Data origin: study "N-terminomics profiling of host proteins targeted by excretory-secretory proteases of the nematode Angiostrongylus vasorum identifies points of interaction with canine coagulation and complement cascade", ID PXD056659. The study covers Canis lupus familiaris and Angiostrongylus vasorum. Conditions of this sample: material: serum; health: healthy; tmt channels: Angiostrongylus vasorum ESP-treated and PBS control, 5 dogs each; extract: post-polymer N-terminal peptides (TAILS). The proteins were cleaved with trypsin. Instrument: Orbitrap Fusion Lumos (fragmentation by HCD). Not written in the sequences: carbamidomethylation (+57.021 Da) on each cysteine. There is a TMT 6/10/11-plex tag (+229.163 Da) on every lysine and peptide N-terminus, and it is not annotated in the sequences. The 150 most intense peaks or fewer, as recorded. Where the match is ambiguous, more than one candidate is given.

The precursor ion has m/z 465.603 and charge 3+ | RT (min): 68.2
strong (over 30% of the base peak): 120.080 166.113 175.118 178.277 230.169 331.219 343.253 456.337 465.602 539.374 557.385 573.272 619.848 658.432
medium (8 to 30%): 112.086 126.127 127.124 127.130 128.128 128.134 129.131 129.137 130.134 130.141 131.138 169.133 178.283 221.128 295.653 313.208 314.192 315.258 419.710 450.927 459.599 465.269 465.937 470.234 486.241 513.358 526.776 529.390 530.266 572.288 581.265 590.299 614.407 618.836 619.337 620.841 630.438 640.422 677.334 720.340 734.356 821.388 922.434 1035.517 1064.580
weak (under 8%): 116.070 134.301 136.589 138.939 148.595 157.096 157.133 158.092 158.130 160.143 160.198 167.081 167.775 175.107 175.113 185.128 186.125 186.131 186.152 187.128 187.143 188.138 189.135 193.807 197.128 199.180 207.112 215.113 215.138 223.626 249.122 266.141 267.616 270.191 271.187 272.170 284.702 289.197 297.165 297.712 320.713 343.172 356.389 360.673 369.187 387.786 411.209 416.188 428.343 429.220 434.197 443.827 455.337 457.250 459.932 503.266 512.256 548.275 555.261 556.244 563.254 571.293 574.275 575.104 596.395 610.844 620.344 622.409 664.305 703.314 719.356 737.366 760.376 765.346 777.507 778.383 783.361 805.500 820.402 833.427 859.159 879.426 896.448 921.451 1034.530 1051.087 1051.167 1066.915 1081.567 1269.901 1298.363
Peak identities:
112.086: immonium R-NH3
120.080: immonium F
126.127: reporter
127.124: reporter
127.130: reporter
128.128: reporter
128.134: reporter
129.131: reporter
129.137: reporter
130.134: reporter
130.141: reporter
131.138: reporter
158.092: y1-NH3
166.113: y2²⁺
175.118: y1
187.143: int LT-CO
197.128: int LT-H2O
215.113: y3-NH3²⁺
215.138: int LT
221.128: int TF-CO
223.626: y3²⁺
230.169: whole tag
249.122: int TF
295.653: y5²⁺
313.208: y2-H2O
314.192: y2-NH3
315.258: a1
331.219: y2
343.253: b1
360.673: y6-NH3²⁺
369.187: y6²⁺
416.188: int SGDR
419.710: y7²⁺
428.343: a2
429.220: y3-NH3
456.337: b2
459.599: precursor-H2O³⁺
459.932: precursor-H2O³⁺ iso1
465.602: precursor³⁺
465.937: precursor³⁺ iso1
470.234: y8²⁺
486.241: y4-NH3
503.266: y4
526.776: y9²⁺
529.390: a3
539.374: b3-H2O
557.385: b3
572.288: y5-H2O
573.272: y5-NH3
574.275: y5-NH3 iso1
590.299: y5
610.844: b9²⁺
630.438: a4
640.422: b4-H2O
658.432: b4
719.356: y6-H2O
720.340: y6-NH3
737.366: y6
777.507: a5
805.500: b5
820.402: y7-H2O
821.388: y7-NH3
921.451: y8-H2O
922.434: y8-NH3
1034.530: y9-H2O
1035.517: y9-NH3
1064.580: b8
Proposed sequence: LLTTFSGDRR
Assignment confidence: 0.99
PTMs: only the fixed ones
Calculated monoisotopic mass: 1393.7881 Da
Share of listed intensity explained: 71%
Source protein: Phosphatidylinositol-glycan-specific phospholipase D (GPLD1, A0A8P0PCS1)
Protein positions: 707-716
Specificity: one end was not made by the enzyme
Residues whose order the peaks leave open: none